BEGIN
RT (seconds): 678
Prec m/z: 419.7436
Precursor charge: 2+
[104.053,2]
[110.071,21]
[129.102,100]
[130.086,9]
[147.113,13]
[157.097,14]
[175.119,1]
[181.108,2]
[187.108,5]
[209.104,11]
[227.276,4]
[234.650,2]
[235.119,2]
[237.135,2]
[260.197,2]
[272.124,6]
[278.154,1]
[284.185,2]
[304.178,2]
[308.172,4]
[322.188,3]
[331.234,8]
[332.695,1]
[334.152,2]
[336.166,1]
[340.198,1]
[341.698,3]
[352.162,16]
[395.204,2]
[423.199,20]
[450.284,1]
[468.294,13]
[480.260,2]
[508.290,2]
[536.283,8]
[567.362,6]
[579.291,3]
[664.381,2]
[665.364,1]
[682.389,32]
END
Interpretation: GVDVHALK
Estimated probability: 0.99
Monoisotopic mass: 837.4709 Da; Precursor mass error: +2.1 ppm; Intensity explained: 90%; Backbone bonds with an ion: 6 of 7; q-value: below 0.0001; Neutral mass: 837.473 Da
Peaks accounted for: 147.113 [y1 +K]; 260.197 [y2 +L]; 331.234 [y3 +A]; 468.294 [y4 +H]; 234.650 [y4^2]; 567.362 [y5 +V]; 284.185 [y5^2]; 682.389 [y6 +D]; 341.698 [y6^2]; 157.097 [b2 +GV]; 272.124 [b3 +D]; 579.291 [b6 +VHA]; 130.086 [y1-NH3]; 450.284 [y4-H2O]; 664.381 [y6-H2O]; 665.364 [y6-NH3]; 332.695 [y6-H2O^2]; 129.102 [a2]; 181.108 [HA-CO internal]; 209.104 [HA internal]; 237.135 [VH internal]; 308.172 [VHA internal]; 322.188 [HAL internal]; 352.162 [DVH internal]; 423.199 [DVHA internal]; 110.071 [Imm-H]

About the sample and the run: The protease here was trypsin. Peptides were fragmented with HCD.